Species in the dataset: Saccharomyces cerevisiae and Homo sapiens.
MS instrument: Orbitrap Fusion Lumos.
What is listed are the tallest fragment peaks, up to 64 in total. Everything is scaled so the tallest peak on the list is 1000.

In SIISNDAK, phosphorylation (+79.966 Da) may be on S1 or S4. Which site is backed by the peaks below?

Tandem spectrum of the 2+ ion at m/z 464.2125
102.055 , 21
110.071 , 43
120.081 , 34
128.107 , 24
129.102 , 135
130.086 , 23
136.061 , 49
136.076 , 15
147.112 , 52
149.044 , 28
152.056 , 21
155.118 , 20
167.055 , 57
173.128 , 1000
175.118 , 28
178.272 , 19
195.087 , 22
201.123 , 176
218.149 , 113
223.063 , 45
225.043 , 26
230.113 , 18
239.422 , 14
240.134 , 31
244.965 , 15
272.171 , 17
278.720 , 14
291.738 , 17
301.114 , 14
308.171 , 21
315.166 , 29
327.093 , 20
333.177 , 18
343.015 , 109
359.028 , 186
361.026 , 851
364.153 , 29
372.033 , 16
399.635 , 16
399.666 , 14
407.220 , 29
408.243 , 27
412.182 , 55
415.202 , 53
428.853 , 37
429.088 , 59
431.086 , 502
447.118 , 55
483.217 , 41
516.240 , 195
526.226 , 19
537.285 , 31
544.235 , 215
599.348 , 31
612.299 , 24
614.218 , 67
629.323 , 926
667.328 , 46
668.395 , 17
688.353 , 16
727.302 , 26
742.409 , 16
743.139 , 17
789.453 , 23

The modified site is S4, giving SIIS[Phospho]NDAK. Localization to S4 is in line with y6(2+) at 364.153, y5 at 614.218 and y6 at 727.302; localization to S1 is not.

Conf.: firm
Assigned peaks: 129.102 y1-18 | 130.086 y1-17 | 147.112 y1 | 173.128 a2 | 201.123 b2 | 218.149 y2 | 301.114 internal-NDA | 315.166 y3-18 | 333.177 y3 | 364.153 y6(2+) | 412.182 y7-17(2+) | 516.240 y5-98 | 612.299 b6-98 | 614.218 y5 | 629.323 y6-98 | 727.302 y6 | 742.409 y7-98